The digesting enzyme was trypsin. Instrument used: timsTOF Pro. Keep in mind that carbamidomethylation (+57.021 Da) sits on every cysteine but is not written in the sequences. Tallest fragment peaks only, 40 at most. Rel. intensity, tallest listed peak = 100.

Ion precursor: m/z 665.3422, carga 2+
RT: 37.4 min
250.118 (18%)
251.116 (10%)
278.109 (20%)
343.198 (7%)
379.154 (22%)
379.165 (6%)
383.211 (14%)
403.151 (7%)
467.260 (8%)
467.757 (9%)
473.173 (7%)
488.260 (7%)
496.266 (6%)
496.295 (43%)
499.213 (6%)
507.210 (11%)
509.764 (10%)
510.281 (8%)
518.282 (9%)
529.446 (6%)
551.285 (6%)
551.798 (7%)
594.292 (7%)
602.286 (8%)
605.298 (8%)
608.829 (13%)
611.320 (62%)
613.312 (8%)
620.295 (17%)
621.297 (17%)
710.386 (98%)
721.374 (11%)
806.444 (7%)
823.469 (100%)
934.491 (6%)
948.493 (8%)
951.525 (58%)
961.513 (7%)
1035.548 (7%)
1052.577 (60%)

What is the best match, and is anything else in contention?
* NYTQLVDLHAR, probability 0.99

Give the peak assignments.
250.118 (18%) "a(2)"
251.116 (10%) "unassigned"
278.109 (20%) "b(2)"
343.198 (7%) "unassigned"
379.154 (22%) "b(3)"
379.165 (6%) "unassigned"
383.211 (14%) "y(3)"
403.151 (7%) "unassigned"
467.260 (8%) "y(8)-H2O++"
467.757 (9%) "y(8)-NH3++"
473.173 (7%) "unassigned"
488.260 (7%) "unassigned"
496.266 (6%) "unassigned"
496.295 (43%) "y(4)"
499.213 (6%) "unassigned"
507.210 (11%) "b(4)"
509.764 (10%) "unassigned"
510.281 (8%) "unassigned"
518.282 (9%) "y(9)-NH3++"
529.446 (6%) "unassigned"
551.285 (6%) "unassigned"
551.798 (7%) "unassigned"
594.292 (7%) "y(5)-NH3"
602.286 (8%) "b(5)-H2O"
605.298 (8%) "unassigned"
608.829 (13%) "unassigned"
611.320 (62%) "y(5)"
613.312 (8%) "unassigned"
620.295 (17%) "b(5)"
621.297 (17%) "unassigned"
710.386 (98%) "y(6)"
721.374 (11%) "unassigned"
806.444 (7%) "y(7)-NH3"
823.469 (100%) "y(7)"
934.491 (6%) "y(8)-NH3"
948.493 (8%) "unassigned"
951.525 (58%) "y(8)"
961.513 (7%) "unassigned"
1035.548 (7%) "y(9)-NH3"
1052.577 (60%) "y(9)"